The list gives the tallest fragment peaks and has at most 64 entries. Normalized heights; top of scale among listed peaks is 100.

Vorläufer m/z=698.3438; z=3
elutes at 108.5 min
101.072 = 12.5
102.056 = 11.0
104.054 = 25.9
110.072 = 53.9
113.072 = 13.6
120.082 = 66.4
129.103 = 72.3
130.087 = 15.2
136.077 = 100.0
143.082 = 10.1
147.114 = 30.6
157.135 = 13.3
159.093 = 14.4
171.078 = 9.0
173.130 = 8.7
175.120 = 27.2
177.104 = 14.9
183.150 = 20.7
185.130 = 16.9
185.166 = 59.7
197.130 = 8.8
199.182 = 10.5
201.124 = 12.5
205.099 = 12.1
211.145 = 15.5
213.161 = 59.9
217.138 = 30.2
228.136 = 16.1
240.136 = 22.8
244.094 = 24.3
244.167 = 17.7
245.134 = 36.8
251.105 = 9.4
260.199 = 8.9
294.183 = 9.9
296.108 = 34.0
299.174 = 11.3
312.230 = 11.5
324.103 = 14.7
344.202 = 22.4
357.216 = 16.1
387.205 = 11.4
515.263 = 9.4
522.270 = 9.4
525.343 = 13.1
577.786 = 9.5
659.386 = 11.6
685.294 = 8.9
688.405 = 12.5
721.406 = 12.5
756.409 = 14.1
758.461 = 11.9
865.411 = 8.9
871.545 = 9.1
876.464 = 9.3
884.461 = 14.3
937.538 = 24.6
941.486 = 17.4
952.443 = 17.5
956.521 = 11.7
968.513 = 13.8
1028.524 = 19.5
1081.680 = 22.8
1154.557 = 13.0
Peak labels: {"immonium E": 102.056, "immonium M": 104.054, "immonium H": 110.072, "immonium F": 120.082, "a2": 173.130, "y1": 175.120, "b2": 201.124, "y4": 522.270, "y7": 865.411, "y8": 952.443}
What it could be:
#1 VTVHASIGGTSMSDDIEAFR, probability 90%
Modified residues: none; Precursor mass error: +9.6 ppm; Explained intensity: 18%; Bond coverage: 5 of 19; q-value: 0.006; Protein match: ATP-dependent RNA helicase eIF4A (TIF1, P87206); Residues: 120-139; Species: Candida albicans; Stretches of unproven order: V1-T2, V3-M12, D14-I16, E17-F19

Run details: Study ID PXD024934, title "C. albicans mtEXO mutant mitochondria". organism=Candida albicans. Conditions of this sample: material: isolated mitochondria; extract: FASP trypsin digest. The proteins had been digested by trypsin. The instrument was LTQ Orbitrap Elite, and the fragmentation method was HCD.